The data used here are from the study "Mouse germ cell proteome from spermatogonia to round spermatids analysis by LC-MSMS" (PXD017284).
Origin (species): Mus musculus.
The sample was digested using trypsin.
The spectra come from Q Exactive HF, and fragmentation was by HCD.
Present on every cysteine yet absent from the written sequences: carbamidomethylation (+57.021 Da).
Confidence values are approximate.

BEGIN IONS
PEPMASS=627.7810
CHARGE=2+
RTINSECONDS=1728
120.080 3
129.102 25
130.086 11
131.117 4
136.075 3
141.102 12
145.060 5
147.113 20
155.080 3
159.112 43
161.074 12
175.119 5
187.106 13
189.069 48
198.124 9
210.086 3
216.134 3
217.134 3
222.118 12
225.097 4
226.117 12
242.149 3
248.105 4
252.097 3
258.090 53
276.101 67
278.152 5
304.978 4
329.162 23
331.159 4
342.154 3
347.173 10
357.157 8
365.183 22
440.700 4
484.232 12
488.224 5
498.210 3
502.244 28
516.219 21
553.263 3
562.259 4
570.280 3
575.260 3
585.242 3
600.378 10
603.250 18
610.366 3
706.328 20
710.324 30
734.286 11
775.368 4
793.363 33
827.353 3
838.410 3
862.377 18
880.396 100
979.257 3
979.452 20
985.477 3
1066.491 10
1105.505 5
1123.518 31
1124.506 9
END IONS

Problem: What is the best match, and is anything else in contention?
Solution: MGSVSSGFHSMK [firm, 99%]

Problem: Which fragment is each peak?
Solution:
y1 +K: 147.113
y2 +M: 278.152
y3 +S: 365.183
y4 +H: 502.244
y6 +GF: 706.328
y7 +S: 793.363
y8 +S: 880.396
y8 2+: 440.700
y9 +V: 979.452
y10 +S: 1066.491
y11 +G: 1123.518
y11 2+: 562.259
b2 +MG: 189.069
b3 +S: 276.101
y1-H2O: 129.102
y1-NH3: 130.086
y3-H2O: 347.173
y4-H2O: 484.232
y8-H2O: 862.377
y11-H2O: 1105.505
y11-H2O 2+: 553.263
b3-H2O: 258.090
b4-H2O: 357.157
a2: 161.074
a3: 248.105
internal GS: 145.060
internal SV-CO: 159.112
internal SV: 187.106
internal HS: 225.097
internal GSVS: 331.159
internal GFH: 342.154
immonium F: 120.080

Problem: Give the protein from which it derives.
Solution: HORMA domain-containing protein 2 (Hormad2, Q5SQP1), residues 218 to 229.

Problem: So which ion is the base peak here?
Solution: The peak at m/z 880.396 comes from y8, that is, the last 8 residues (SSGFHSMK), charge 1+.

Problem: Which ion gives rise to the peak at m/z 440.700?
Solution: m/z: 440.700 | Ion: y8 2+ | Description: the last 8 residues (SSGFHSMK), charge 2+

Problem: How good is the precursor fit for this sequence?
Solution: The deviation from the calculated m/z of 627.7839 is -4.6 ppm.